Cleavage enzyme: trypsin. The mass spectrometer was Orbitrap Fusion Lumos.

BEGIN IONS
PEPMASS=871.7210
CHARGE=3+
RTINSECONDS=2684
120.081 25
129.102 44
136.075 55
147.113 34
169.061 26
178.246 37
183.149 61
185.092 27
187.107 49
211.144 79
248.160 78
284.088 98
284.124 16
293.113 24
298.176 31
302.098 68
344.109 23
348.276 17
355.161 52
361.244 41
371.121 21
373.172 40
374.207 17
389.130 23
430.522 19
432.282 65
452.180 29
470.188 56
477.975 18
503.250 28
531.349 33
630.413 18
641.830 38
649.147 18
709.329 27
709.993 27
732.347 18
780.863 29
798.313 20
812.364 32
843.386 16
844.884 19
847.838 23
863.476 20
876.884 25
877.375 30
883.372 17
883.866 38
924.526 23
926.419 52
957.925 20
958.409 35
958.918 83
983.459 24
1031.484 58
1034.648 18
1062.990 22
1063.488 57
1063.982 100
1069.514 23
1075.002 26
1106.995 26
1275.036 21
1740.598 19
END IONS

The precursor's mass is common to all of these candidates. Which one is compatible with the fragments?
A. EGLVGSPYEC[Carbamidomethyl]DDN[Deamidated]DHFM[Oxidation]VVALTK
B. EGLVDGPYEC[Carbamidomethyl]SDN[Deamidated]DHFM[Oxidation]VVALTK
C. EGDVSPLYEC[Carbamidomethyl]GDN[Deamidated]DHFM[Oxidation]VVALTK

Choice C (EGDVSPLYEC[Carbamidomethyl]GDN[Deamidated]DHFM[Oxidation]VVALTK). Totals of matched b and y ions: 7 for A, 7 for B and 14 for C.

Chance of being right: 90%
Peak assignments: {"imm. F": 120.081, "y1-H2O": 129.102, "imm. Y": 136.075, "y1": 147.113, "b2-H2O": 169.061, "y2": 248.160, "b3-H2O": 284.088, "internal SPL": 298.176, "b3": 302.098, "y3": 361.244, "internal PLY": 374.207, "y4": 432.282, "b5-H2O": 470.188, "internal PLYE": 503.250, "y5": 531.349, "y6": 630.413, "y13++": 732.347, "y14++": 812.364, "b8-H2O": 843.386, "y15-CH4SO++": 844.884, "y15++": 876.884, "y8": 924.526, "y16-CH4SO++": 926.419, "y16++": 958.409, "y18-CH4SO++": 1031.484, "y18++": 1063.488, "y18++ isotope": 1063.982, "y19-CH4SO++": 1075.002, "y19++": 1106.995}